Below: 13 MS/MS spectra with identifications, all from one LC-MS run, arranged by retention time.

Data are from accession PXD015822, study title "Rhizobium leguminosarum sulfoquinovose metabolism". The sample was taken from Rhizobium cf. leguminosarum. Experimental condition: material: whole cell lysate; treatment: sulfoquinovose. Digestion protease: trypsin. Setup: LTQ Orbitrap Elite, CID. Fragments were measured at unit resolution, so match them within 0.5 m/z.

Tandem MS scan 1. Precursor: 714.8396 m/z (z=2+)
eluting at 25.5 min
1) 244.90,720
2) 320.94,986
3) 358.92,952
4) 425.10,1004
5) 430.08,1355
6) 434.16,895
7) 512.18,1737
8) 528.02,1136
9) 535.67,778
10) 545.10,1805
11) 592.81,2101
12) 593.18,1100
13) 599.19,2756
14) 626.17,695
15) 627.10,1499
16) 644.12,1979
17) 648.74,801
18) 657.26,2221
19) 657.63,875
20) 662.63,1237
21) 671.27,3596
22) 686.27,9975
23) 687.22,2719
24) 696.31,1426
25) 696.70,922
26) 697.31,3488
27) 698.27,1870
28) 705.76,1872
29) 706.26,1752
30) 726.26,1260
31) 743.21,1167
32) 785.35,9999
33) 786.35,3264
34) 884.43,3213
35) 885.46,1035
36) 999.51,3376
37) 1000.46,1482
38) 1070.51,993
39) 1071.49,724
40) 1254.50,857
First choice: DENADVVSSSHIR
Probability correct: 99%
Peak assignments:
* 425.10 = y3
* 512.18 = y4
* 599.19 = y5
* 686.27 = y6
* 785.35 = y7
* 884.43 = y8
* 999.51 = y9
* 1070.51 = y10
* 535.67 = y10^2
* 592.81 = y11^2
* 657.26 = y12^2
* 244.90 = b2
* 358.92 = b3
* 430.08 = b4
* 545.10 = b5
* 644.12 = b6
* 743.21 = b7
* 1254.50 = b12
* 528.02 = b5-NH3
* 626.17 = b6-H2O
* 627.10 = b6-NH3
* 726.26 = b7-NH3
* 705.76 = parent-H2O^2
* 687.22 = y6+i
* 786.35 = y7+i
* 885.46 = y8+i
* 1000.46 = y9+i
* 1071.49 = y10+i

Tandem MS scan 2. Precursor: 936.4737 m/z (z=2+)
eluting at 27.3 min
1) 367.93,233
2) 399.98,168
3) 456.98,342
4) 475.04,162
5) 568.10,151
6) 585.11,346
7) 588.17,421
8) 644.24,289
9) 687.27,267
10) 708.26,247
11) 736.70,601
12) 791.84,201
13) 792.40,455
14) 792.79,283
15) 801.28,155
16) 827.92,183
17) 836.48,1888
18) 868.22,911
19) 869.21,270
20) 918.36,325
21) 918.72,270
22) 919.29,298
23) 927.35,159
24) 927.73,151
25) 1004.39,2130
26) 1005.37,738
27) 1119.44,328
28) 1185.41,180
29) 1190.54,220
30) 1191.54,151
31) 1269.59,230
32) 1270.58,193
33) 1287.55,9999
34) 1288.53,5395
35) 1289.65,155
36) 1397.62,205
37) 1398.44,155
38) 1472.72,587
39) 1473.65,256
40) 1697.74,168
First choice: AEAQGKPADSTEVLQATR
Probability correct: 99%
Peak assignments:
* 475.04 = y4
* 588.17 = y5
* 687.27 = y6
* 1004.39 = y9
* 1119.44 = y10
* 1190.54 = y11
* 1287.55 = y12
* 644.24 = y12^2
* 708.26 = y13^2
* 1472.72 = y14
* 736.70 = y14^2
* 836.48 = y16^2
* 456.98 = b5
* 585.11 = b6
* 868.22 = b9
* 1185.41 = b12
* 1697.74 = b17
* 1269.59 = y12-H2O
* 791.84 = y15-H2O^2
* 568.10 = b6-NH3
* 869.21 = b9+i
* 1005.37 = y9+i
* 1191.54 = y11+i
* 1288.53 = y12+i
* 1473.65 = y14+i

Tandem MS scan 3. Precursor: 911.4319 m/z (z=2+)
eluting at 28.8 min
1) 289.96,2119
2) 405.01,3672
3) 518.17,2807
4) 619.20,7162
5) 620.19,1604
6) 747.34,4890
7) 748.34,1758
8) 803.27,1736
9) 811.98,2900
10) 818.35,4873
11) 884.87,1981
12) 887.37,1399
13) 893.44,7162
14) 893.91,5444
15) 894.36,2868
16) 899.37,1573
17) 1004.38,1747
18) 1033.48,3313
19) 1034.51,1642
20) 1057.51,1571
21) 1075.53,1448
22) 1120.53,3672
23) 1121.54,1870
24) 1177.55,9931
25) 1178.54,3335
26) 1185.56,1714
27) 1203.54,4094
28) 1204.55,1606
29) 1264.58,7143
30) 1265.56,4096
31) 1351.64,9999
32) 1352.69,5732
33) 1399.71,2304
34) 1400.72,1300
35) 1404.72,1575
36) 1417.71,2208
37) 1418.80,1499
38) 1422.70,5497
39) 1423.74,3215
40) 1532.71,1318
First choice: AQSLASSGSQSAQTLDDR
Probability correct: 99%
Peak assignments:
* 289.96 = y2
* 405.01 = y3
* 518.17 = y4
* 619.20 = y5
* 747.34 = y6
* 818.35 = y7
* 1033.48 = y9
* 1120.53 = y10
* 1177.55 = y11
* 1264.58 = y12
* 1351.64 = y13
* 1422.70 = y14
* 811.98 = y16^2
* 1004.38 = b11
* 1075.53 = b12
* 1203.54 = b13
* 1417.71 = b15
* 1532.71 = b16
* 887.37 = y8-H2O
* 1404.72 = y14-H2O
* 899.37 = b10-H2O
* 1057.51 = b12-H2O
* 1185.56 = b13-H2O
* 1399.71 = b15-H2O
* 620.19 = y5+i
* 748.34 = y6+i
* 1034.51 = y9+i
* 1121.54 = y10+i
* 1178.54 = y11+i
* 1204.55 = b13+i
* 1265.56 = y12+i
* 1352.69 = y13+i
* 1400.72 = b15-H2O+i
* 1418.80 = b15+i
* 1423.74 = y14+i

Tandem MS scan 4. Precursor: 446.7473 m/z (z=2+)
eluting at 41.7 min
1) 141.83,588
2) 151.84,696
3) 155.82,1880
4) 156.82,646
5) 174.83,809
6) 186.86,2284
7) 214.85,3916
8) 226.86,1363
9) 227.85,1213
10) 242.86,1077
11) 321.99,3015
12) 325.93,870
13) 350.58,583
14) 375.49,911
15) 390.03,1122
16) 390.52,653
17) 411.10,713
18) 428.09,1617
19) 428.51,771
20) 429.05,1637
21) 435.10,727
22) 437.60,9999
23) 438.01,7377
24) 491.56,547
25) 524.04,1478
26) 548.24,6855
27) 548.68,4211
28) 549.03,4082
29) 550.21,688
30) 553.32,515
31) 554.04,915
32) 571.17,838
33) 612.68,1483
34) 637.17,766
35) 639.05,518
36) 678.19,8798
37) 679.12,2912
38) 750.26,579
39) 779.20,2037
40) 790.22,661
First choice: LTENIFR
Probability correct: 95%
Peak assignments:
* 174.83 = y1
* 321.99 = y2
* 435.10 = y3
* 678.19 = y5
* 779.20 = y6
* 390.03 = y6^2
* 214.85 = b2
* 571.17 = b5
* 325.93 = b3-H2O
* 554.04 = b5-NH3
* 186.86 = a2
* 437.60 = parent-H2O^2
* 679.12 = y5+i

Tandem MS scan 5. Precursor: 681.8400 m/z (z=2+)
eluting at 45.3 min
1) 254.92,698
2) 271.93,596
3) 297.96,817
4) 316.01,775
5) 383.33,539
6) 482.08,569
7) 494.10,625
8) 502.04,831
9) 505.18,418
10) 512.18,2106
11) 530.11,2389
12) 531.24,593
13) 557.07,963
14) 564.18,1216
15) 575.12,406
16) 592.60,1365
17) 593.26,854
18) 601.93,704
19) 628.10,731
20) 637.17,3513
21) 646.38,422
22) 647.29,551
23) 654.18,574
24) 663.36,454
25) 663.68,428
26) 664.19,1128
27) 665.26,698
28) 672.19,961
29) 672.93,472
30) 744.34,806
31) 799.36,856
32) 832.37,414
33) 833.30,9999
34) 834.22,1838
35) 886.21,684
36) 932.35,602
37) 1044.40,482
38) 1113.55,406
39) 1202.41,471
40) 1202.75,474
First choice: TISEVPTASSASAAA
Probability correct: 90%
Peak assignments:
* 564.18 = y7
* 833.30 = y10
* 932.35 = y11
* 530.11 = b5
* 799.36 = b8
* 886.21 = b9
* 1044.40 = b11
* 1202.41 = b13
* 512.18 = b5-H2O
* 1113.55 = b12-H2O
* 502.04 = a5
* 672.93 = parent-H2O^2
* 531.24 = b5+i
* 834.22 = y10+i

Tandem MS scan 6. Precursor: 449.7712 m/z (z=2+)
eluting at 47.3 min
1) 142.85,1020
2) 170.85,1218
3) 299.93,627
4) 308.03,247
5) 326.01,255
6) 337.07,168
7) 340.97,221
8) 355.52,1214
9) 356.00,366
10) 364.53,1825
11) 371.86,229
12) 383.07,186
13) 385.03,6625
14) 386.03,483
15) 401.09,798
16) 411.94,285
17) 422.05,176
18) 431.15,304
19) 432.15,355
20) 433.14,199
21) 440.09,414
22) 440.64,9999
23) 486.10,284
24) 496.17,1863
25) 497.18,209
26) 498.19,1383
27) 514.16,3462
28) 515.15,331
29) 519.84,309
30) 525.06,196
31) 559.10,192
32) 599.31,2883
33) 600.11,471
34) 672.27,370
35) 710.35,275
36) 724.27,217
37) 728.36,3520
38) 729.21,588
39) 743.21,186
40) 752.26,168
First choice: GIETLPLR
Probability correct: 95%
Peak assignments:
* 385.03 = y3
* 498.19 = y4
* 599.31 = y5
* 728.36 = y6
* 364.53 = y6^2
* 170.85 = b2
* 401.09 = b4
* 514.16 = b5
* 724.27 = b7
* 710.35 = y6-H2O
* 355.52 = y6-H2O^2
* 383.07 = b4-H2O
* 496.17 = b5-H2O
* 142.85 = a2
* 486.10 = a5
* 440.64 = parent-H2O^2
* 386.03 = y3+i
* 497.18 = b5-H2O+i
* 515.15 = b5+i
* 729.21 = y6+i

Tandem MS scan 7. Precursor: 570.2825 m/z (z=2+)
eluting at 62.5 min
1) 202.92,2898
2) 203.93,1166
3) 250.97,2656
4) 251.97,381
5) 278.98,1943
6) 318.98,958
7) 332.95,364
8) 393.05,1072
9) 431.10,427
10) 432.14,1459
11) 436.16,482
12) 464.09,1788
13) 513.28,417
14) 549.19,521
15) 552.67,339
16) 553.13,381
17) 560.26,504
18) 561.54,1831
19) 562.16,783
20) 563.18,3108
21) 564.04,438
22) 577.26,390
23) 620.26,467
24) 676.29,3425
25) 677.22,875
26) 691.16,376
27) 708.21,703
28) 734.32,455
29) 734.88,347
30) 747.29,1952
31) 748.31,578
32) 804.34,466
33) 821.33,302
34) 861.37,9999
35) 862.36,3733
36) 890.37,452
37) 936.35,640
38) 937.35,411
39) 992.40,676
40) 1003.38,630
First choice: FMNAIMLDGK
Probability correct: 99%
Peak assignments:
* 318.98 = y3
* 432.14 = y4
* 563.18 = y5
* 676.29 = y6
* 747.29 = y7
* 861.37 = y8
* 431.10 = y8^2
* 992.40 = y9
* 278.98 = b2
* 393.05 = b3
* 464.09 = b4
* 577.26 = b5
* 708.21 = b6
* 821.33 = b7
* 936.35 = b8
* 560.26 = b5-NH3
* 691.16 = b6-NH3
* 804.34 = b7-NH3
* 250.97 = a2
* 436.16 = a4
* 549.19 = a5
* 564.04 = y5+i
* 677.22 = y6+i
* 748.31 = y7+i
* 862.36 = y8+i
* 937.35 = b8+i

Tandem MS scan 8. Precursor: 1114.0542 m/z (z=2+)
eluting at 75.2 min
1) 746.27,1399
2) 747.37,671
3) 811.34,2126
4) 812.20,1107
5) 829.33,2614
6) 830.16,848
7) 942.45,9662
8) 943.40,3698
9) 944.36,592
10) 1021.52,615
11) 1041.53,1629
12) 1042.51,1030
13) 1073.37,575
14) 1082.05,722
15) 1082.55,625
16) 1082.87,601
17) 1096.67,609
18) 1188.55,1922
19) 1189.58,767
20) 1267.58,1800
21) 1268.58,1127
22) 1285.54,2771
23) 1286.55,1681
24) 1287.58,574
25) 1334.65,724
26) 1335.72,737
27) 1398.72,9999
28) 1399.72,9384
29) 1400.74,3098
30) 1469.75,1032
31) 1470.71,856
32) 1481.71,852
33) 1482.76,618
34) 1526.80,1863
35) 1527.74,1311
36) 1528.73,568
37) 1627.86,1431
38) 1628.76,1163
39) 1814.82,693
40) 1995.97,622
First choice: GQEVADTGAPIM(+15.99)VPVGNETLGR
Probability correct: 90%
Peak assignments:
* 746.27 = y7
* 942.45 = y9
* 1041.53 = y10
* 1188.55 = y11
* 1398.72 = y13
* 1469.75 = y14
* 1526.80 = y15
* 1627.86 = y16
* 829.33 = b9
* 1285.54 = b13
* 1481.71 = b15
* 1995.97 = b20
* 811.34 = b9-H2O
* 1267.58 = b13-H2O
* 747.37 = y7+i
* 812.20 = b9-H2O+i
* 830.16 = b9+i
* 943.40 = y9+i
* 1042.51 = y10+i
* 1189.58 = y11+i
* 1286.55 = b13+i
* 1399.72 = y13+i
* 1470.71 = y14+i
* 1482.76 = b15+i
* 1527.74 = y15+i
* 1628.76 = y16+i

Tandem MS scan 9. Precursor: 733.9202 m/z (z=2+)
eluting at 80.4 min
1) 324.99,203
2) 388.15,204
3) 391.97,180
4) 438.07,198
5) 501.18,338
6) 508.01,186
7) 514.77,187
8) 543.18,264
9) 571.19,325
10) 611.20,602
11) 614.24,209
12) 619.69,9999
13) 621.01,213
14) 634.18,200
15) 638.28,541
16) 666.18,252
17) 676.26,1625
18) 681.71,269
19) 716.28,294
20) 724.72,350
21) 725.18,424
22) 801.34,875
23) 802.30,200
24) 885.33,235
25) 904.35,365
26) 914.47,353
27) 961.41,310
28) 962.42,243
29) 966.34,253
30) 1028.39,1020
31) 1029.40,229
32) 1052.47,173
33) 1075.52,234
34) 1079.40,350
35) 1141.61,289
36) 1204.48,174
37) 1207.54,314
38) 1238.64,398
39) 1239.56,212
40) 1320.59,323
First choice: DLPLNLYHIQLK
Probability correct: 99%
Peak assignments:
* 388.15 = y3
* 501.18 = y4
* 638.28 = y5
* 801.34 = y6
* 914.47 = y7
* 1028.39 = y8
* 1141.61 = y9
* 571.19 = y9^2
* 1238.64 = y10
* 619.69 = y10^2
* 676.26 = y11^2
* 666.18 = b6
* 966.34 = b8
* 1079.40 = b9
* 1207.54 = b10
* 1320.59 = b11
* 724.72 = parent-H2O^2
* 802.30 = y6+i
* 1029.40 = y8+i
* 1239.56 = y10+i

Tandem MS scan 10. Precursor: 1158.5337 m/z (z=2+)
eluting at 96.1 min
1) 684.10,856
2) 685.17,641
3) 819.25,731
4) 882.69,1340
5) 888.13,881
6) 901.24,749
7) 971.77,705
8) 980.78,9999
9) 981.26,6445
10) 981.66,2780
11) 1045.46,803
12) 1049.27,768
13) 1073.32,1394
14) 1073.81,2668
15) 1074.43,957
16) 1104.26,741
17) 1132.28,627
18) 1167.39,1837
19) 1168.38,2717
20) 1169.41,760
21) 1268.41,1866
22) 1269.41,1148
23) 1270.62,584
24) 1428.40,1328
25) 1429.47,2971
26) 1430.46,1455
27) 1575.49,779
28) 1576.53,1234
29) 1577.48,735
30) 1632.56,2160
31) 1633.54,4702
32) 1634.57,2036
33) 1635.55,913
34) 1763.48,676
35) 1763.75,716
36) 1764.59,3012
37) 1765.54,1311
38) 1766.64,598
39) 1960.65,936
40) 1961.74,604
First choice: AGVEPVMGFC(+57.02)TPQQYEDFLK
Probability correct: 90%
Peak assignments:
* 1167.39 = y9
* 1268.41 = y10
* 1428.40 = y11
* 1575.49 = y12
* 1632.56 = y13
* 1763.75 = y14
* 882.69 = y14^2
* 980.78 = y16^2
* 684.10 = b7
* 888.13 = b9
* 1132.28 = b11-NH3
* 1269.41 = y10+i

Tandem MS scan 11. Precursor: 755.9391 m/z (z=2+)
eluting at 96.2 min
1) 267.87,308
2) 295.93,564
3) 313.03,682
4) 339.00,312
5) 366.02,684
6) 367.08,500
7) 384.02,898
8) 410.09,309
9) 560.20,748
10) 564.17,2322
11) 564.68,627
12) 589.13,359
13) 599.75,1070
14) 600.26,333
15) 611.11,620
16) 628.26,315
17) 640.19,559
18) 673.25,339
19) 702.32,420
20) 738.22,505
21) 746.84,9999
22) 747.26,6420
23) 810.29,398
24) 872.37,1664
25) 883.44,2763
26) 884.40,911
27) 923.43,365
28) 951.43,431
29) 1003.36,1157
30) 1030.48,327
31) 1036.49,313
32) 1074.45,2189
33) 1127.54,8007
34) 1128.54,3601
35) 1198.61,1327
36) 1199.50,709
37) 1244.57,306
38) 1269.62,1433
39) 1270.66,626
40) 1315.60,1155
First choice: QLAAPFPLLSAVGAR
Probability correct: 99%
Peak assignments:
* 560.20 = y6
* 673.25 = y7
* 883.44 = y9
* 1030.48 = y10
* 1127.54 = y11
* 564.17 = y11^2
* 1198.61 = y12
* 599.75 = y12^2
* 1269.62 = y13
* 313.03 = b3
* 384.02 = b4
* 628.26 = b6
* 951.43 = b9
* 295.93 = b3-NH3
* 366.02 = b4-H2O
* 611.11 = b6-NH3
* 600.26 = a6
* 810.29 = a8
* 923.43 = a9
* 746.84 = parent-H2O^2
* 884.40 = y9+i
* 1128.54 = y11+i
* 1199.50 = y12+i
* 1270.66 = y13+i

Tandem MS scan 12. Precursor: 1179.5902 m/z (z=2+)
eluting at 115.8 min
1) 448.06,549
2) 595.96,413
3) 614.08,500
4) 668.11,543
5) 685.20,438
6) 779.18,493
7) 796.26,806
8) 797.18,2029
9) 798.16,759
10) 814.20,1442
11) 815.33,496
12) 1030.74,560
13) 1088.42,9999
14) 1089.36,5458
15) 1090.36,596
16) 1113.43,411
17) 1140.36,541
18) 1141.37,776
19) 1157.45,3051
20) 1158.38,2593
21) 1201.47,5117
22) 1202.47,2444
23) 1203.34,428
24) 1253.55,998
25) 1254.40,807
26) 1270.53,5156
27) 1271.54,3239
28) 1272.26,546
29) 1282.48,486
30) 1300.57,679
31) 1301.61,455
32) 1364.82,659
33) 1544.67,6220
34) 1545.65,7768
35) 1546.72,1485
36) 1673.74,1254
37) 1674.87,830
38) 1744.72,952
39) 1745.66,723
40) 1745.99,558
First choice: ALNWEAEPFVIPSEVLDSWR
Probability correct: 90%
Peak assignments:
* 448.06 = y3
* 1088.42 = y9
* 1201.47 = y10
* 1300.57 = y11
* 1544.67 = y13
* 1673.74 = y14
* 1744.72 = y15
* 614.08 = b5
* 685.20 = b6
* 814.20 = b7
* 1157.45 = b10
* 1270.53 = b11
* 1282.48 = y11-H2O
* 668.11 = b6-NH3
* 796.26 = b7-H2O
* 797.18 = b7-NH3
* 1140.36 = b10-NH3
* 1253.55 = b11-NH3
* 798.16 = b7-NH3+i
* 815.33 = b7+i
* 1089.36 = y9+i
* 1158.38 = b10+i
* 1202.47 = y10+i
* 1254.40 = b11-NH3+i
* 1271.54 = b11+i
* 1301.61 = y11+i
* 1674.87 = y14+i
* 1745.66 = y15+i

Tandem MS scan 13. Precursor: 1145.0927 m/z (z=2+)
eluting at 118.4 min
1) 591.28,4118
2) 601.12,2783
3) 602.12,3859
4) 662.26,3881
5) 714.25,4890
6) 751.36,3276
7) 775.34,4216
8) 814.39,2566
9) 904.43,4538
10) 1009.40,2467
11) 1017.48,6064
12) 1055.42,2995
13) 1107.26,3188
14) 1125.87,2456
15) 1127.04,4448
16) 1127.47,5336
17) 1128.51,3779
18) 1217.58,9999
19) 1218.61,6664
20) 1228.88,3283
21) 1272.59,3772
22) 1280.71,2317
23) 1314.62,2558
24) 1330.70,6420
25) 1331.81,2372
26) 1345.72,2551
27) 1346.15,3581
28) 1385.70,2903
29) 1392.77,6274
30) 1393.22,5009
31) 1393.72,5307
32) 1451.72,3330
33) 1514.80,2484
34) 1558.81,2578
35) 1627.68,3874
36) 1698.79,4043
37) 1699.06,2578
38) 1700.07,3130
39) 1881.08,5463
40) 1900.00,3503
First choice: SQATTLEEVIAELEIATVSER
Probability correct: 90%
Peak assignments:
* 591.28 = y5
* 662.26 = y6
* 775.34 = y7
* 904.43 = y8
* 1017.48 = y9
* 1217.58 = y11
* 1330.70 = y12
* 1558.81 = y14
* 602.12 = b6
* 1272.59 = b12
* 1385.70 = b13
* 1514.80 = b14
* 1627.68 = b15
* 1698.79 = b16
* 714.25 = b7-NH3
* 1055.42 = b10-NH3
* 1218.61 = y11+i
* 1331.81 = y12+i